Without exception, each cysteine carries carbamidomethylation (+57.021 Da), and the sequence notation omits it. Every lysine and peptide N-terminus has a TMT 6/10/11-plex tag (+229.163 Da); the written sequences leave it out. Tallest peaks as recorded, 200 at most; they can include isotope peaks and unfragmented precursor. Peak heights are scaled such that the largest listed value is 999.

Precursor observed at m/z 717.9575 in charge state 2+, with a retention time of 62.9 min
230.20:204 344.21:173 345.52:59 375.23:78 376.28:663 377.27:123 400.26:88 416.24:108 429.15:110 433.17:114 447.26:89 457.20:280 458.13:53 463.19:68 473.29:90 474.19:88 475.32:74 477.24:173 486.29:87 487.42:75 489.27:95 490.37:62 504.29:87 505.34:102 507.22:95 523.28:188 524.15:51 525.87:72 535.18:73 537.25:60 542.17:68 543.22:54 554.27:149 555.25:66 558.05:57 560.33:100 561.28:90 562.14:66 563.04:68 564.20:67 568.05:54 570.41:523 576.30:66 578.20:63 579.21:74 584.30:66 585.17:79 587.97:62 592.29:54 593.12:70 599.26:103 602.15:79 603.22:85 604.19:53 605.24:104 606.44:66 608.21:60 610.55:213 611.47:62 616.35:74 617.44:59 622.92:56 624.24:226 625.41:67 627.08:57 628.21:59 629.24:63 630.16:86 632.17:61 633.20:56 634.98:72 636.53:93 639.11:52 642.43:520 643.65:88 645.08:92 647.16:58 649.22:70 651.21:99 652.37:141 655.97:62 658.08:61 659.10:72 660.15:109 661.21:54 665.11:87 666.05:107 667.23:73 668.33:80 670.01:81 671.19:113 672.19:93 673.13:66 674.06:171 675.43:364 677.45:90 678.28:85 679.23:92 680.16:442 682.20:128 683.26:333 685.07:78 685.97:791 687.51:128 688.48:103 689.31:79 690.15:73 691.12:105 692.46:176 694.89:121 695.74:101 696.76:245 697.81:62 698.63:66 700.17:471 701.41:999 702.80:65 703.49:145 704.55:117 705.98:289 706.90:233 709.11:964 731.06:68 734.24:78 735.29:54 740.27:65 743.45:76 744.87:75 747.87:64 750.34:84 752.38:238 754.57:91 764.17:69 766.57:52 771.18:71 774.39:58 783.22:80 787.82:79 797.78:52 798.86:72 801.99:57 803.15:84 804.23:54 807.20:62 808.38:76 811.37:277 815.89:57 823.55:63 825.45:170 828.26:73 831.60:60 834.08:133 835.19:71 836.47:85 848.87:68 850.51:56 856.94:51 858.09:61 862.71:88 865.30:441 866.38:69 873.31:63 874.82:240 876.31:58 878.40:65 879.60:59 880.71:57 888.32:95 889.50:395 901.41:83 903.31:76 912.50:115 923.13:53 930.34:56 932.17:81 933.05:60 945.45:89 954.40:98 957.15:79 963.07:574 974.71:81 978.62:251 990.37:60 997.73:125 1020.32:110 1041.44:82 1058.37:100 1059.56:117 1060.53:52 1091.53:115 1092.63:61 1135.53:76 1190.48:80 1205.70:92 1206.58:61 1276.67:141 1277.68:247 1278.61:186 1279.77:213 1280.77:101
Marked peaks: 376.28 (y1), 523.28 (y2), 624.24 (y3), 752.38 (y4), 865.30 (y5), 978.62 (y6), 1091.53 (y7), 344.21 (b1), 457.20 (b2), 570.41 (b3), 683.26 (b4), 811.37 (b5), 912.50 (b6), 1059.56 (b7), 1041.44 (b7-18), 429.15 (a2), 709.11 (precursor-18(2+)), 377.27 (y1 13C), 458.13 (b2 13C), 524.15 (y2 13C), 625.41 (y3 13C), 866.38 (y5 13C), 1060.53 (b7 13C), 1092.63 (y7 13C)
Call: NLILQTFK [99%]
Modifications: only the fixed ones | Elemental formula: C62[13C]8H117N13[15N]2O16 | Calculated mass: 1433.9012 Da | Precursor error: -0.5 ppm | Matched intensity: 22% | Backbone bonds with an ion: 7 of 7 | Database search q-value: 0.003 | Taxon: Homo sapiens | Precursor neutral mass: 1433.900 Da | Specificity: one end was not made by the enzyme | Order not fixed by the main ion series: none

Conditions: Source organism: Homo sapiens. Protein cleavage by trypsin. Fragmentation by CID. Fragments were measured at unit resolution, so match them within 0.5 m/z.